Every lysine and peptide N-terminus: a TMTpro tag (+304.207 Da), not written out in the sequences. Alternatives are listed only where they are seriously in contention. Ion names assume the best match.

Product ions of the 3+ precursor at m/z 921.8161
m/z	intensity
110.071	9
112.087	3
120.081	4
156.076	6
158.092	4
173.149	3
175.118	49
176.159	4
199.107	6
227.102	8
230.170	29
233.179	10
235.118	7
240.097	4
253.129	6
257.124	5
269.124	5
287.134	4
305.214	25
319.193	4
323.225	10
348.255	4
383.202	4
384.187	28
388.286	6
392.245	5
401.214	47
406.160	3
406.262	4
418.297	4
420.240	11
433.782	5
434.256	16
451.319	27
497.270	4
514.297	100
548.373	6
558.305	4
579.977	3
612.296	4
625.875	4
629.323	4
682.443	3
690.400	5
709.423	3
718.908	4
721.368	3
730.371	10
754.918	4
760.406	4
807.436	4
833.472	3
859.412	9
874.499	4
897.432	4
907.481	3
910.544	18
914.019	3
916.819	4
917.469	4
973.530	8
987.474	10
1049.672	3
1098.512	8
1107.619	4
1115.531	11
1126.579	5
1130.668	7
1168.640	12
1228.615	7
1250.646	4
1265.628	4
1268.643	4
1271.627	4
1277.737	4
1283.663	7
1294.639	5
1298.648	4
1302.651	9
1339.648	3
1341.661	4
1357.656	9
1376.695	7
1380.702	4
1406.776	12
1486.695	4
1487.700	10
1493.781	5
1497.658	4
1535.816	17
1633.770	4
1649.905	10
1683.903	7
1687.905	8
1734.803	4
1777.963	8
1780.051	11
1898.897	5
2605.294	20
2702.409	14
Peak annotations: y1 at 175.118, y3 at 401.214, y4 at 514.297, y5 at 629.323, y6 at 730.371, y7 at 859.412, y8 at 987.474, y9 at 1115.531, y10 at 1228.615, y11 at 1357.656, y12 at 1486.695, y13 at 1633.770, y14 at 1734.803, b1 at 434.256, b2++ at 433.782, b4 at 1130.668, b5 at 1277.737, b6 at 1406.776, b7 at 1535.816, y1-NH3 at 158.092, y2-NH3 at 287.134, y3-H2O at 383.202, y3-NH3 at 384.187, y4-NH3 at 497.270, y5-NH3 at 612.296, y9-NH3 at 1098.512, y11-H2O at 1339.648, a1 at 406.262, PE-CO internal at 199.107, PE internal at 227.102, QQ internal at 257.124, FEE internal at 406.160, R-NH3 immonium at 112.087, F immonium at 120.081, whole tag at 305.214
Top hit: EKYTFEEIQQETDIPER [very high]
Elemental formula: C110[13C]14H193N25[15N]4O41; Calculated mass: 2762.4260 Da; Precursor error: +0.2 ppm; Cleavages seen: 15 of 16; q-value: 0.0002; Measured neutral mass: 2762.426 Da

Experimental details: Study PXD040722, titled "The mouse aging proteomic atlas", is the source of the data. The sample is from Mus musculus. Sample details: strain: C57BL/6J; genotype: wild type; mixed in run: ages 6, 15, 24 and 30 months. Cleaved with trypsin. The instrument used was Orbitrap Fusion Lumos.